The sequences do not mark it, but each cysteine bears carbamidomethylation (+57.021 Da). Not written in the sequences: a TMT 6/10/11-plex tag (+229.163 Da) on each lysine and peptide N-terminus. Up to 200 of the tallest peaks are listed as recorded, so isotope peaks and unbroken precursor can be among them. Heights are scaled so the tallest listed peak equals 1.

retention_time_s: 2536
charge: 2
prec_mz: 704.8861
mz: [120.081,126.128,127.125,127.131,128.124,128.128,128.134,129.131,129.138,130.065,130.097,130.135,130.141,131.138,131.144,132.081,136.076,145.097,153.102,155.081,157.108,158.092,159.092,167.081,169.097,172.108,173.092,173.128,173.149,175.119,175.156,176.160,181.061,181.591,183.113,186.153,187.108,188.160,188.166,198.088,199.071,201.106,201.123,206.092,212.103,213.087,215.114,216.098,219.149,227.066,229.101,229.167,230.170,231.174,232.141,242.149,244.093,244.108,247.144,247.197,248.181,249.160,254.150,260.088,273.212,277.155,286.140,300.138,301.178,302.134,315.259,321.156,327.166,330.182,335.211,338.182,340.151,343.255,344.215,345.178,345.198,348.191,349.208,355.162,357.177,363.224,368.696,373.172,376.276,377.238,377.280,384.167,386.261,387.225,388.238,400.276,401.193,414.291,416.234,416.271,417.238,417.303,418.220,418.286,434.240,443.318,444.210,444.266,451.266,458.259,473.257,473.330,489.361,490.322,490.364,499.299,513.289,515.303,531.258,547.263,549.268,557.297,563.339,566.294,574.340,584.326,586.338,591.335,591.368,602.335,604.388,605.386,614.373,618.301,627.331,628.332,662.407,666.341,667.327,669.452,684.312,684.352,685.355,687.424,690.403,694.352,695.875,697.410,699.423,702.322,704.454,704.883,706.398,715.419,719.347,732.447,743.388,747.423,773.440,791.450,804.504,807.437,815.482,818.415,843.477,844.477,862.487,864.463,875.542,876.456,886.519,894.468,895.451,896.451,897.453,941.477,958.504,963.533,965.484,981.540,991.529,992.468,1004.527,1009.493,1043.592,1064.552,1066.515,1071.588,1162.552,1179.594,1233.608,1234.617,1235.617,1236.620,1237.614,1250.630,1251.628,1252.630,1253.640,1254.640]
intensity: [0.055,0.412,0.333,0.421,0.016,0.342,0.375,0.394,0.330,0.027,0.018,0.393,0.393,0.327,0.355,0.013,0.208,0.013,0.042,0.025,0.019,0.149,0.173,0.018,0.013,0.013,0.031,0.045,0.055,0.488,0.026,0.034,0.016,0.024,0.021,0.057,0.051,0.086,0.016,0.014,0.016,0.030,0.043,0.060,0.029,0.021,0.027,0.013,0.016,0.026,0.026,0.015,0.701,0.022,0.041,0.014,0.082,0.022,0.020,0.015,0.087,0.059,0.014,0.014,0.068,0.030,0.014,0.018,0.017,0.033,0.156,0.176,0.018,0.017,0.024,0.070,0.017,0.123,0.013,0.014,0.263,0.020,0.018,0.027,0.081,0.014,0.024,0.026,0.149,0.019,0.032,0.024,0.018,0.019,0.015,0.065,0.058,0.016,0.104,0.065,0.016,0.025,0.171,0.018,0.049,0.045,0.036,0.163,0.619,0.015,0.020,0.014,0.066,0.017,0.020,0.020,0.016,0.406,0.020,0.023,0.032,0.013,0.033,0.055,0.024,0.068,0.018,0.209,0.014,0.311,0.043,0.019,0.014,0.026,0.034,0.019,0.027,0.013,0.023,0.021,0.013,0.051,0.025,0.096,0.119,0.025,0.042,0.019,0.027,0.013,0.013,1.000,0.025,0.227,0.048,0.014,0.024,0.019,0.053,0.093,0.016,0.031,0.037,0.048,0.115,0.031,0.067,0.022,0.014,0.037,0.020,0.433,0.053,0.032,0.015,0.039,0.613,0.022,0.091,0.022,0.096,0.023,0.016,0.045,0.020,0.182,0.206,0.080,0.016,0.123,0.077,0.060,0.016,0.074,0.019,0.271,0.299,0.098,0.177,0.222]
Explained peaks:
mz,ion
175.119,y1 +R
338.182,y2 +Y
451.266,y3 +L
566.294,y4 +D
694.352,y5 +Q
807.437,y6 +L
894.468,y7 +S
1009.493,y8 +D
1066.515,y9 +G
343.255,b1 +L
400.276,b2 +G
515.303,b3 +D
602.335,b4 +S
715.419,b5 +L
843.477,b6 +Q
958.504,b7 +D
1071.588,b8 +L
157.108,y1-H2O
158.092,y1-NH3
321.156,y2-NH3
434.240,y3-NH3
549.268,y4-NH3
876.456,y7-H2O
992.468,y8-NH3
584.326,b4-H2O
697.410,b5-H2O
941.477,b7-NH3
315.259,a1
574.340,a4
687.424,a5
815.482,a6
1043.592,a8
695.875,prec-H2O^2+
704.883,prec^2+
173.128,int. SL-CO
183.113,int. SL-H2O
201.123,int. SL
216.098,int. QD-CO
242.149,int. LQ
244.093,int. QD
249.160,int. LY-CO
260.088,int. GDS
277.155,int. LY
357.177,int. LQD
373.172,int. GDSL
444.210,int. DSLQ
136.076,imm. Y
230.170,tag ion
126.128,reporter
127.125,reporter
127.131,reporter
128.124,reporter
128.128,reporter
128.134,reporter
129.131,reporter
129.138,reporter
130.135,reporter
130.141,reporter
131.138,reporter
131.144,reporter
231.174,tag ion isotope
844.477,b6 isotope
Interpretation: LGDSLQDLYR
Confidence in the match: 0.99
PTMs: only the fixed ones
Monoisotopic mass: 1407.7561 Da
Error: +1.1 ppm
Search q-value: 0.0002
Order not fixed by the main ion series: none

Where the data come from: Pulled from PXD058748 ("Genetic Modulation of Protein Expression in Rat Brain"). The sample was taken from Rattus norvegicus. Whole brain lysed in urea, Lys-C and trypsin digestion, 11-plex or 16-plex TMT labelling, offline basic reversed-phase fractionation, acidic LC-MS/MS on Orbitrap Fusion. The sample: material: whole brain. The proteins underwent trypsin digestion. How were the spectra acquired? On Orbitrap Fusion, using HCD.